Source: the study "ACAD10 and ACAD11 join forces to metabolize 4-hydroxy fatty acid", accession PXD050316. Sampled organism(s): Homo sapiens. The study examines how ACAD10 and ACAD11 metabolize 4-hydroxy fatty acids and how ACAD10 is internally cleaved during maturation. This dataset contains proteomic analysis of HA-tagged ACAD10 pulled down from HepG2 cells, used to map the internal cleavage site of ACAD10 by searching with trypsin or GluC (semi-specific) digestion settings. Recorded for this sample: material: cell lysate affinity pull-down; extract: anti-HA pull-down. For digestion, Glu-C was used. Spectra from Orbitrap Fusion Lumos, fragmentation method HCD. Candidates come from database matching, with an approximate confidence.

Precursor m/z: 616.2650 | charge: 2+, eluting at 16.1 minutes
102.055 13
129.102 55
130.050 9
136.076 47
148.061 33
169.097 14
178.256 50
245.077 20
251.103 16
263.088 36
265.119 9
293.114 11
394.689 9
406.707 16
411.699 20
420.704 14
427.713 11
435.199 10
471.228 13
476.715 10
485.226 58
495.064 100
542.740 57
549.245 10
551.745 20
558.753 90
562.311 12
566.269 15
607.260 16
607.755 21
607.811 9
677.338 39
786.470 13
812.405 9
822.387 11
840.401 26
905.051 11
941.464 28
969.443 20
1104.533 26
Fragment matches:
y1 +E	148.061
y2 +D	263.088
y8^2	558.753
b3 +DYR	435.199
b4 +N	549.245
b5 +K	677.338
b6 +Y	840.401
b6^2	420.704
b7 +E	969.443
b7^2	485.226
b8^2 +D	542.740
y1-18	130.050
y2-18	245.077
b6-18	822.387
b6-18^2	411.699
b7-17^2	476.715
a2	251.103
a6	812.405
parent-18^2	607.260
parent-17^2	607.755
int YE-28	265.119
int YE	293.114
int YRNK	562.311
imm. E	102.055
imm. Y	136.076
Matches:
- DYRNKYEDE (0.99)
Mods: none; Calculated monoisotopic mass: 1230.5153 Da; Error: +0.1 ppm; Matched intensity: 61%; Cleavages seen: 7 of 8; From protein: Keratin, type II cytoskeletal 1 (KRT1, P04264); Protein positions: 265-273